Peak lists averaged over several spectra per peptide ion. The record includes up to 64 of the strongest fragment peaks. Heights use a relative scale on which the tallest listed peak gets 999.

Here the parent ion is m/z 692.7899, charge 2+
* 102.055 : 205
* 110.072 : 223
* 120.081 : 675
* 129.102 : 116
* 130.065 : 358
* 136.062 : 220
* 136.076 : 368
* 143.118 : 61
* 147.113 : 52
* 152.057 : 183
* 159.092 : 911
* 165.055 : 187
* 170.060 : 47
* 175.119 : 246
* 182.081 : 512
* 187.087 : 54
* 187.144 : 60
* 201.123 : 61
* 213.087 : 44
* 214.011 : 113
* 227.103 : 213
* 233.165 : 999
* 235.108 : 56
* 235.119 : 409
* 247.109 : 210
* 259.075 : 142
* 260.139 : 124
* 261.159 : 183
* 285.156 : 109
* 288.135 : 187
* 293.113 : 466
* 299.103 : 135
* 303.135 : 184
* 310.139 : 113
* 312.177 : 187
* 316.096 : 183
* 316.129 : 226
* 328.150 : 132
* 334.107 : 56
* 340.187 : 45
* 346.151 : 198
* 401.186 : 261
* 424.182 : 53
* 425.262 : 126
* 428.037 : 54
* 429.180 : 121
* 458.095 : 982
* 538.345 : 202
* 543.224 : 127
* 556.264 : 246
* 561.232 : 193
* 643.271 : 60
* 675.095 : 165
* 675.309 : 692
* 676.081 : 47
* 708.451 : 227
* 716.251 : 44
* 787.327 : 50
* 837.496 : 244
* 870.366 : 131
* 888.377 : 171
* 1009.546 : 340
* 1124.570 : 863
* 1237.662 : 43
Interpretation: EM(+15.99)GINPETWEY, 99%
From protein: Met repressor (metJ, P0A8U6) | Protein's organism: Escherichia coli | Stretches of unproven order: E1-G3, I4-N5, P6-E7, W9-E10
Annotation:
y1 +Y	182.081
b3 +EM(+15.99)G	334.107
b5 +IN	561.232
b7 +PE	787.327
b8 +T	888.377
y2-H2O	293.113
b2-CH4SO	213.087
b2-H2O	259.075
b3-H2O	316.096
b4-H2O	429.180
b5-H2O	543.224
b8-H2O	870.366
a1	102.055
internal-GIN	285.156
internal-PET-H2O	310.139
internal-PET	328.150
internal-PETWE	643.271
immonium Y	136.076
immonium W	159.092

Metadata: The biological source of the sample is Escherichia coli. Which fragmentation method? HCD.